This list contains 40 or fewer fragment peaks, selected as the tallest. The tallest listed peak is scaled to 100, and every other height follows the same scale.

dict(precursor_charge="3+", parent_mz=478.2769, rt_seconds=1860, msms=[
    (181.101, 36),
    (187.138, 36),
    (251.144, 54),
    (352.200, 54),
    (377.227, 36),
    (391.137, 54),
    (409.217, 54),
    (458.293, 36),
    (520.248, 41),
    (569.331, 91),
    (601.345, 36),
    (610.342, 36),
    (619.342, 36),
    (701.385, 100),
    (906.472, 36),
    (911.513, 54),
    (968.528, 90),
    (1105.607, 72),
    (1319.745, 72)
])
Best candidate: ITLHGPLDQPTLK 99%
Mods: none; Molecular formula: C65H109N17O19; Monoisotopic mass: 1431.8086 Da; Share of listed intensity explained: 64%; Backbone bonds with an ion: 6 of 12; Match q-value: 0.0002; Stretches of unproven order: T2-L3, P6-L7, D8-Q9, P10-K13
Peaks accounted for: int TLH at 352.200, int TLHG at 409.217, y4 at 458.293, y5-NH3 at 569.331, b6-H2O at 601.345, y6 at 701.385, y8 at 911.513, y9 at 968.528, y10 at 1105.607, y12 at 1319.745

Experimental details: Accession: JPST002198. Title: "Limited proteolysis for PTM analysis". The digesting enzyme was trypsin. Note that the instrument was TripleTOF 5600.